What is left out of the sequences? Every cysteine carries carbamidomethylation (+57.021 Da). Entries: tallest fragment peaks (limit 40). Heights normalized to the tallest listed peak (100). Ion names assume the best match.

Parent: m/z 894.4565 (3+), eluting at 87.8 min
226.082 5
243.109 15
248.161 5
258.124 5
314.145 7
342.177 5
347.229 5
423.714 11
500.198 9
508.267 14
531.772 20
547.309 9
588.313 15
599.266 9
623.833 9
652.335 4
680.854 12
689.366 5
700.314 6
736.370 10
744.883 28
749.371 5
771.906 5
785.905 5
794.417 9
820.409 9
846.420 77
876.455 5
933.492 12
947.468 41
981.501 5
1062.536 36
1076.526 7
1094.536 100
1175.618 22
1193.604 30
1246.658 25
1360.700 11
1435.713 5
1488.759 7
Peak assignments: int. NQ 243.11 | y2 248.16 | b2 258.12 | int. ANQ 314.15 | int. NQV 342.18 | y3 347.23 | y8^2+ 423.71 | int. PSDAE 500.20 | b4 508.27 | b9^2+ 531.77 | y5 547.31 | b10^2+ 588.31 | int. PSDAEV 599.27 | b11^2+ 623.83 | y12-18^2+ 652.34 | b12^2+ 680.85 | b13-17^2+ 736.37 | b13^2+ 744.88 | y7 749.37 | b14-17^2+ 785.91 | b14^2+ 794.42 | b7 820.41 | y8 846.42 | b8 933.49 | y9 947.47 | b9 1062.54 | y10-18 1076.53 | y10 1094.54 | b10 1175.62 | y11 1193.60 | b11 1246.66 | b12 1360.70 | y13 1435.71 | b13 1488.76
Top candidate: WAIHPSQIELANQVFTPSDAEVTK
Certainty: very high, 99%
Chemical formula: C121H185N31O38
Calculated monoisotopic mass: 2680.3497 Da
Error: -0.7 ppm
Backbone bonds with an ion: 16 of 23
Neutral mass: 2680.348 Da
Residues whose order the peaks leave open: W1-A2, I3-H4, P5-Q7, S18-D19, A20-E21, T23-K24

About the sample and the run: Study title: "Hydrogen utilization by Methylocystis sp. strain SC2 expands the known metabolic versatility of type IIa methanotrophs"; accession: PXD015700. The sample was obtained from Methylocystis hydrogenophila. The protease here was trypsin. Instrument for these spectra: Q Exactive.